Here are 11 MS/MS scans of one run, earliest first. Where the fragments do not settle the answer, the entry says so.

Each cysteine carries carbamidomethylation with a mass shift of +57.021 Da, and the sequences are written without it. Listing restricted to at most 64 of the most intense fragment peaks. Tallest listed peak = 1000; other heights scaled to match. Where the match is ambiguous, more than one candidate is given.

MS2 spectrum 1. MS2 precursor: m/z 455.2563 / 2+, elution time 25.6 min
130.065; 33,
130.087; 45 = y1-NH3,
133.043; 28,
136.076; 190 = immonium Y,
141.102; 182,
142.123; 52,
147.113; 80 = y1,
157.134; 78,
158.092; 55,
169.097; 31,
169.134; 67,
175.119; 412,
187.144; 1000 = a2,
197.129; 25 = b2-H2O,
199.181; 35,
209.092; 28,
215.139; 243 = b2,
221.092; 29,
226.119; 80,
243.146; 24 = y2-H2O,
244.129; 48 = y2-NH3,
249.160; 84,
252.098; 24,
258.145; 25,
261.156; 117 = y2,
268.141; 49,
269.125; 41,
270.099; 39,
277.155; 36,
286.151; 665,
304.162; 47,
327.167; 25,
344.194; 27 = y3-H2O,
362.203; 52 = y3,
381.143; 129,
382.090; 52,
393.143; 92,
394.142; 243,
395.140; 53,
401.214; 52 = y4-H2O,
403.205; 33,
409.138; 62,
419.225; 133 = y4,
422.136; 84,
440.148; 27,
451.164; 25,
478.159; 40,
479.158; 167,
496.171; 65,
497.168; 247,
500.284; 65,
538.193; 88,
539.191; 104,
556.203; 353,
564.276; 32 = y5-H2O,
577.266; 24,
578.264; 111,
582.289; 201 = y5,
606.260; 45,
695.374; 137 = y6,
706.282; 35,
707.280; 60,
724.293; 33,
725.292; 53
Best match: TLIYGTNK, fairly confident, 95%
Modified residues: none
Taxon: Equus caballus
Residues the ladder does not order: T1-L2

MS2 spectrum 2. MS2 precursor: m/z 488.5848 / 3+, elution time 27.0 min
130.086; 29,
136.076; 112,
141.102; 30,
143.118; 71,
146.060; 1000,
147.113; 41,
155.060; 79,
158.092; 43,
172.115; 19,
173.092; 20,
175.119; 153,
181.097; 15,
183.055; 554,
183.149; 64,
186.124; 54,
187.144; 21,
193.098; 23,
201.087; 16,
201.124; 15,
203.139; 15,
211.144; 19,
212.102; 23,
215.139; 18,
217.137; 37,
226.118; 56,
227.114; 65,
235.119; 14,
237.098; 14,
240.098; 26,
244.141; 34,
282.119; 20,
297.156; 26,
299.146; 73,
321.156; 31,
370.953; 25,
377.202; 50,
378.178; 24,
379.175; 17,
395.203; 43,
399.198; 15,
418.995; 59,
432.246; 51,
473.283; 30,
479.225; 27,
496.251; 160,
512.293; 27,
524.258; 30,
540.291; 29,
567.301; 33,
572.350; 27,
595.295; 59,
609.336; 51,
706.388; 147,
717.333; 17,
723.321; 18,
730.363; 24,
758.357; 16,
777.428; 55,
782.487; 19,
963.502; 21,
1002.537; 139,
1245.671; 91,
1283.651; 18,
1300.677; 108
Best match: no peptide assigned

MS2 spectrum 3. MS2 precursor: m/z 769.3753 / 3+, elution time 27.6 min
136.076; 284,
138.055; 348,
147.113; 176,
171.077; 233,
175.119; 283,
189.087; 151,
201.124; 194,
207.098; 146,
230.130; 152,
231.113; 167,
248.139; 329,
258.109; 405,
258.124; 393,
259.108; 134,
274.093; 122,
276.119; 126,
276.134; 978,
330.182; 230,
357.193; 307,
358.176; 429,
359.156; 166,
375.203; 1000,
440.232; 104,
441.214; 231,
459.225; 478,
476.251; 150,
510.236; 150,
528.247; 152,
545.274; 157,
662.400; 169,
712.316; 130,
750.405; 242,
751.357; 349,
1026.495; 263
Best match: no reliable match

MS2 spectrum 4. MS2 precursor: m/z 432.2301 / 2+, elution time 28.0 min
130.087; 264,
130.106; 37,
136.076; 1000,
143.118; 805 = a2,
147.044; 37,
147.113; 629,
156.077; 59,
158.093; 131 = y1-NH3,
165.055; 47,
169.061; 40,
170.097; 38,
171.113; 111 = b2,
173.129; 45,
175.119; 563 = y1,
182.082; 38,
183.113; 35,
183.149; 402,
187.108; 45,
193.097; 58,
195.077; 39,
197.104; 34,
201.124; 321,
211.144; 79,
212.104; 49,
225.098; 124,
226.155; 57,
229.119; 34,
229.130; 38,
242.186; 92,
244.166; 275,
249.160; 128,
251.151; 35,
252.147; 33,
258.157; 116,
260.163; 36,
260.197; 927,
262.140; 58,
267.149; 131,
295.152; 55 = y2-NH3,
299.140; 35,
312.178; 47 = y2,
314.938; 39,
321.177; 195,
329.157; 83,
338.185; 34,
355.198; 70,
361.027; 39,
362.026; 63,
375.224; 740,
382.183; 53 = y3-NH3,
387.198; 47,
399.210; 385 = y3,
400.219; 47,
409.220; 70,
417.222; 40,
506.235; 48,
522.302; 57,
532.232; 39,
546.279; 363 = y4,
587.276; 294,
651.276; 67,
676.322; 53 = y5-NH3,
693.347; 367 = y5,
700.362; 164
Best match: GIFFSHR, fairly confident, 85%
Modified residues: none
Taxon: Equus caballus
Residues the ladder does not order: G1-I2

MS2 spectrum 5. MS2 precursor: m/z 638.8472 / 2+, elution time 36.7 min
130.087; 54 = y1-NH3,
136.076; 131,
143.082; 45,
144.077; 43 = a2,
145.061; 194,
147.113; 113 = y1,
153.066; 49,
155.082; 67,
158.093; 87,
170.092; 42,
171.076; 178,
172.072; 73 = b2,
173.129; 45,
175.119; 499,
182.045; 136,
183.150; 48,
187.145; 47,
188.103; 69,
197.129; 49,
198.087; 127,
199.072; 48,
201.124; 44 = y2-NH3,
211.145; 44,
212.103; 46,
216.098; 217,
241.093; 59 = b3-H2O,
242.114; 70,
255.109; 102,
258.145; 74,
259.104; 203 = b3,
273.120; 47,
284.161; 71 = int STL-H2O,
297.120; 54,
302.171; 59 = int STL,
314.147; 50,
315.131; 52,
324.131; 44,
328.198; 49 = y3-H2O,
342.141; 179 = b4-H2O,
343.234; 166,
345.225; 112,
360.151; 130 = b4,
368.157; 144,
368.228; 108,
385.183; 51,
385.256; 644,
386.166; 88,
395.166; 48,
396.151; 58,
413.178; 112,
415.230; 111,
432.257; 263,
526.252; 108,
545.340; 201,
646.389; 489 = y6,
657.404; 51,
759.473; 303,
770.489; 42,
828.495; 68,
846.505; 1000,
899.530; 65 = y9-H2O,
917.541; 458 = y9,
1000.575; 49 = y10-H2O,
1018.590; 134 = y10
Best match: GNSTLGTKTAQAK, leaning, 80%

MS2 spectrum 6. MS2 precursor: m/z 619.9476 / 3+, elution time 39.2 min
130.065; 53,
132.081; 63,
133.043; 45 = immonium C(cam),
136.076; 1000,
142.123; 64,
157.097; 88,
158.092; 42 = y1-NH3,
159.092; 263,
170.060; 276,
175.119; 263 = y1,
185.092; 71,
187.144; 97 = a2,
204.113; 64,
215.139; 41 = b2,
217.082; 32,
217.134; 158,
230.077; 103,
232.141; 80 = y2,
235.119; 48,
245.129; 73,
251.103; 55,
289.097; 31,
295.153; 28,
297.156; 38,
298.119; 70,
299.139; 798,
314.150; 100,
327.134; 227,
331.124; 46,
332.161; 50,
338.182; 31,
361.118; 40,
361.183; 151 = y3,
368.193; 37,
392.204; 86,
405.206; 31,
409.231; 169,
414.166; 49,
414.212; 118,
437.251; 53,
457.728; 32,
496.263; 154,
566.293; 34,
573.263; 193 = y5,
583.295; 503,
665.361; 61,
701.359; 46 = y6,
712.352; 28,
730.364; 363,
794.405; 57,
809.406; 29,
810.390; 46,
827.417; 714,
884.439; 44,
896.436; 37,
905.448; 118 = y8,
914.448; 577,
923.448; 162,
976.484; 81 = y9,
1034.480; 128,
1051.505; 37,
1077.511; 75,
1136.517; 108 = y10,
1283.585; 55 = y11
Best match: ITDNMFCAGFKPDEGR, fairly confident, 90%
Modified residues: only the fixed ones
Taxon: Equus caballus
Residues the ladder does not order: I1-T2, D3-M5, G9-F10, P12-D13
Likely also present: WQEEVEVYR (2+, m/z 619.30): y2 338.182, y3 437.251, y4 566.293, y5 665.361, y6 794.405, y7 923.448, y8 1051.505

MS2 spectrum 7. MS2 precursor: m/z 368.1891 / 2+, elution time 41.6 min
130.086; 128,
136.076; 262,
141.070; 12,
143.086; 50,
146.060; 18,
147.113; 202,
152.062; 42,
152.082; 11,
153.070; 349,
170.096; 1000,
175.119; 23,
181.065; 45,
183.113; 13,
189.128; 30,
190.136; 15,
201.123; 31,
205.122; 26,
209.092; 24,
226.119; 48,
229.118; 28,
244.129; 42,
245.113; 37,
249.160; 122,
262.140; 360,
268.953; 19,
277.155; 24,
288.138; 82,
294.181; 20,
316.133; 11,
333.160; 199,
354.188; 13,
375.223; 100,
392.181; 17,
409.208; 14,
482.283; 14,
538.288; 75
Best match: none found

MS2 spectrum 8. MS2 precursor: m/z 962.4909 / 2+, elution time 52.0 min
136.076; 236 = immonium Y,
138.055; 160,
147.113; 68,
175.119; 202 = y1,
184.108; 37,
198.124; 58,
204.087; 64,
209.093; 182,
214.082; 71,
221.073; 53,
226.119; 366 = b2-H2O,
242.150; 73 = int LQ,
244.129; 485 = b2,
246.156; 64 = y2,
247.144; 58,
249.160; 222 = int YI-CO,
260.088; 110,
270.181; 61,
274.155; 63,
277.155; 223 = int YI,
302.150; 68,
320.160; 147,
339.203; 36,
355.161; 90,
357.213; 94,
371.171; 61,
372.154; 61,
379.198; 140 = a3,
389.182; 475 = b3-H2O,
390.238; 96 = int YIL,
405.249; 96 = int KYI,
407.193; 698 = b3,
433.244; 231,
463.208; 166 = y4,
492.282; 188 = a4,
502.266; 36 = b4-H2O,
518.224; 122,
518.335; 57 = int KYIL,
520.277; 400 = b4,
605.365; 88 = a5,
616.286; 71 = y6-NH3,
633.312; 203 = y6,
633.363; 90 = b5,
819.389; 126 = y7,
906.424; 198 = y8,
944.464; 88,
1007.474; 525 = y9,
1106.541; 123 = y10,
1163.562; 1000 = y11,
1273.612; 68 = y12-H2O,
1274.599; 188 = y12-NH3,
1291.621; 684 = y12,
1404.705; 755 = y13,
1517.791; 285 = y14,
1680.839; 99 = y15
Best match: DKYILQGVTSWGLGCAR, fairly confident, 90%
Modified residues: only the fixed ones
Residues the ladder does not order: D1-K2, G12-L13, G14-C15

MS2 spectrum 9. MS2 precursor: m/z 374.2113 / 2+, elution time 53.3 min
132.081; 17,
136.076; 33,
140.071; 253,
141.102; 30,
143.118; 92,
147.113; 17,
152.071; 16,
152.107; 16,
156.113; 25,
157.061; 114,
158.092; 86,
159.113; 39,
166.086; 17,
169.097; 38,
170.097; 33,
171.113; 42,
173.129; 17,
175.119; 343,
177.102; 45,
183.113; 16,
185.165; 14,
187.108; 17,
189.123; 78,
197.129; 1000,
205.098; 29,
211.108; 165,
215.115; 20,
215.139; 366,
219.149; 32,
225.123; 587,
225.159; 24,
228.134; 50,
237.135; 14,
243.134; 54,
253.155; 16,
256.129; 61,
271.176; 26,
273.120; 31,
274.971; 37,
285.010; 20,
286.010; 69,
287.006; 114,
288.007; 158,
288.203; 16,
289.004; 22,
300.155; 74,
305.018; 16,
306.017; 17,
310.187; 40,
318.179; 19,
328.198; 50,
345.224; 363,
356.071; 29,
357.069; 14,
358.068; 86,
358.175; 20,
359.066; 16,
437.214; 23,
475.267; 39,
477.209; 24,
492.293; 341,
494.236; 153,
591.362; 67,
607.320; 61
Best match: unidentified

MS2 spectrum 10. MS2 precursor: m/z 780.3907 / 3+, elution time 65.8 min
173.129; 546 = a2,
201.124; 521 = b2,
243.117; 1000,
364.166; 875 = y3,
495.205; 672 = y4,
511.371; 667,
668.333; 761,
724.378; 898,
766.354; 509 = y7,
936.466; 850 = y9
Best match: VTPGSTCAVFGLGGVGLSAIMGCK, tentative, 60%

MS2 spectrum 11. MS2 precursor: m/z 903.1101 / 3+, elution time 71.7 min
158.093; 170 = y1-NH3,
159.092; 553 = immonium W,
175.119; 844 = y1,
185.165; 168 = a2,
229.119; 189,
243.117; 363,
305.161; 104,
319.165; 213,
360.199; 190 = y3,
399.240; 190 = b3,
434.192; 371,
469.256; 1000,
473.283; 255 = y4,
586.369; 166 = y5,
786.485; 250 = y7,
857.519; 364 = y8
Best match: VLWLGDCDVSNSGCSSLASLLLANR, fairly confident, 90%
Modified residues: only the fixed ones
Taxon: Equus caballus
Residues the ladder does not order: V1-W3, L4-L17, S19-L20, A23-N24

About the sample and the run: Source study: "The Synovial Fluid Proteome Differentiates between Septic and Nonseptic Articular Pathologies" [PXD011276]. Origin (species): Equus caballus. Experimental condition: material: synovial fluid; health: osteoarthritis; extract: ProteoMiner low-abundance protein enrichment, on-bead tryptic digest. The protein sample was treated with trypsin for digestion. Note that the instrument was Q Exactive.